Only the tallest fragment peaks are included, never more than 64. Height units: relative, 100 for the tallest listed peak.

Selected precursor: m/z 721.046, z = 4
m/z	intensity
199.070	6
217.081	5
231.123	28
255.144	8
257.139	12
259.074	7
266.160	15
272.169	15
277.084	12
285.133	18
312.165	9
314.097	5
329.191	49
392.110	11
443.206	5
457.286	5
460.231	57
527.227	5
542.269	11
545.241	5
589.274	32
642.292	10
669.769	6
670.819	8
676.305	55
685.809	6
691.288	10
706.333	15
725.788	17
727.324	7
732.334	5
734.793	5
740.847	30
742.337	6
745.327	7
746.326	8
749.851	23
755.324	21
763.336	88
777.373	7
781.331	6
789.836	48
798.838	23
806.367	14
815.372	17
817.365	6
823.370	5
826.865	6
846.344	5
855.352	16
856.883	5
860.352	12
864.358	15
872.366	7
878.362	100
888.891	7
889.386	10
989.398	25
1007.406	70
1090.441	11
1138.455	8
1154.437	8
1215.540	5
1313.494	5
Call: KHFESTGRAS[+79.9663]AEGASMM[+15.9949]EDSSEMGPR (50%) or KHFES[+79.9663]TGRASAEGASMM[+15.9949]EDSSEMGPR (35%) or KHFEST[+79.9663]GRASAEGASMM[+15.9949]EDSSEMGPR (10%)
The site of the modification is ambiguous.
Annotation (top candidate): {"internal-ES-18": 199.070, "internal-ES": 217.081, "y2-17": 255.144, "internal-HF-28": 257.139, "internal-M[+15.9949]E-18": 259.074, "b2": 266.160, "y2": 272.169, "internal-M[+15.9949]E": 277.084, "internal-HF": 285.133, "y3-17": 312.165, "y3": 329.191, "internal-M[+15.9949]ED": 392.110, "y4-17": 443.206, "y4": 460.231, "b4": 542.269, "y5": 589.274, "b13-98^2+": 670.819, "y6": 676.305, "b12^2+": 691.288, "b14-98^2+": 706.333, "y7-18": 745.327, "b15-98^2+": 749.851, "b14^2+": 755.324, "y7": 763.336, "b15-18^2+": 789.836, "b15^2+": 798.838, "b16-98^2+": 815.372, "b16-18^2+": 855.352, "y8-18": 860.352, "b16^2+": 864.358, "y8": 878.362, "b17-98^2+": 888.891, "b17-98^2+ iso1": 889.386, "y9-18": 989.398, "y9": 1007.406, "y10-64": 1090.441, "y10": 1154.437}

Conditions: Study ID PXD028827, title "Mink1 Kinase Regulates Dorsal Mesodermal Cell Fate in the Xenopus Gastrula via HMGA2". The sample derives from Xenopus tropicalis. Experimental condition: material: whole embryo lysate, soluble fraction; genotype: wild type; treatment: uninjected control; time: stage 10. The instrument in this experiment was LTQ Orbitrap Elite.